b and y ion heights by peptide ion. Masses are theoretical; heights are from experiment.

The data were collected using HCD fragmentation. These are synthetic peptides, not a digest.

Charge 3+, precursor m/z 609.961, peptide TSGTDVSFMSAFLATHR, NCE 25
175.119	45	y1
189.087	302	b2
299.177	97	y5²⁺
372.711	42	y6²⁺
413.226	50	y3
451.746	34	y8²⁺
484.263	143	y4
590.800	46	y10²⁺
597.347	57	y5
634.316	296	y11²⁺
683.850	194	y12²⁺
741.364	362	y13²⁺
744.415	140	y6
791.888	99	y14²⁺
820.398	999	y15²⁺
863.914	226	y16²⁺
902.484	219	y8
1267.625	41	y11

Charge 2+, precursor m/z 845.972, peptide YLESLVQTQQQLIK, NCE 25
147.113	230	y1
260.197	164	y2
277.155	407	b2
373.281	124	y3
406.197	259	b3
493.229	201	b4
493.785	19	y8²⁺
501.340	141	y4
543.319	36	y9²⁺
599.861	19	y10²⁺
606.313	250	b5
629.398	156	y5
643.377	26	y11²⁺
705.382	253	b6
707.899	119	y12²⁺
757.457	212	y6
764.441	25	y13²⁺
833.440	91	b7
858.504	539	y7
934.488	41	b8
986.563	999	y8
1062.547	36	b9
1085.631	875	y9
1190.605	33	b10
1198.715	161	y10
1285.747	296	y11
1318.664	41	b11
1414.790	194	y12
1431.748	52	b12
1544.832	50	b13

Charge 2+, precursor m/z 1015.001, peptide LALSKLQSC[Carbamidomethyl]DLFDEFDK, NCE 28
147.113	300	y1
185.128	422	b2
262.140	410	y2
298.213	330	b3
385.245	455	b4
409.208	543	y3
513.340	427	b5
538.251	678	y4
626.424	999	b6
653.278	516	y5
746.379	71	b13²⁺
754.482	668	b7
800.346	406	y6
810.901	28	b14²⁺
822.882	488	y13²⁺
841.514	171	b8
866.398	761	y14²⁺
913.430	493	y7
922.940	768	y15²⁺
941.948	96	b16²⁺
958.459	235	y16²⁺
1001.545	130	b9
1028.457	229	y8
1116.572	259	b10
1188.488	331	y9
1229.656	167	b11
1275.520	993	y10
1376.724	153	b12
1403.578	698	y11
1491.751	217	b13
1516.662	811	y12
1620.794	119	b14
1644.757	83	y13
1731.789	73	y14
1767.862	26	b15
1882.889	29	b16

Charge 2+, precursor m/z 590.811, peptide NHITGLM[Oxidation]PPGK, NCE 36
147.113	38	y1
204.134	38	y2
252.109	727	b2
301.187	218	y3
365.193	197	b3
392.195	11	b7²⁺
398.240	999	y4
466.241	25	b4
523.262	31	b5
533.789	15	y10²⁺
545.275	51	y5
636.346	77	b6
658.359	10	y6
715.381	41	y7
783.382	45	b7
816.428	139	y8
929.512	61	y9

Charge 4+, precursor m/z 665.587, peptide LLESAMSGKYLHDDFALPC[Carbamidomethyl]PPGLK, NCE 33
147.113	102	y1
227.175	302	b2
256.166	42	y5²⁺
260.197	27	y2
317.218	22	y3
356.218	63	b3
384.707	509	y7²⁺
414.271	109	y4
441.249	40	y8²⁺
443.250	24	b4
444.232	45	b12³⁺
511.324	999	y5
514.287	64	b5
665.845	200	b12²⁺
671.354	152	y6
723.358	30	b13²⁺
732.360	28	b7
733.858	22	y13²⁺
768.407	693	y7
780.872	107	b14²⁺
849.419	28	y23³⁺
854.406	122	b15²⁺
881.491	63	y8
889.925	185	b16²⁺
946.467	32	b17²⁺
952.528	28	y9
1073.527	26	y19²⁺
1193.623	25	b11
1329.651	22	y12

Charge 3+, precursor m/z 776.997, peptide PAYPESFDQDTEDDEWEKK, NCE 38
147.113	182	y1
169.097	999	b2
275.208	260	y2
332.160	244	b3
404.250	105	y3
558.256	59	b5
590.330	130	y4
645.288	79	b6
719.372	99	y5
834.399	116	y6
907.383	39	b8
949.426	120	y7
1078.469	70	y8
1179.516	65	y9
1294.543	55	y10

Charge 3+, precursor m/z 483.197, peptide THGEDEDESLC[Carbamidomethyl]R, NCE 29
175.119	165	y1
224.620	66	y3²⁺
239.114	348	b2
268.136	121	y4²⁺
296.135	22	b3
335.150	526	y2
392.641	91	b7²⁺
425.178	81	b4
448.234	552	y3
457.162	34	b8²⁺
535.266	999	y4
540.205	274	b5
664.308	255	y5
669.247	332	b6
779.335	153	y6
784.274	458	b7
913.317	134	b8
1000.349	34	b9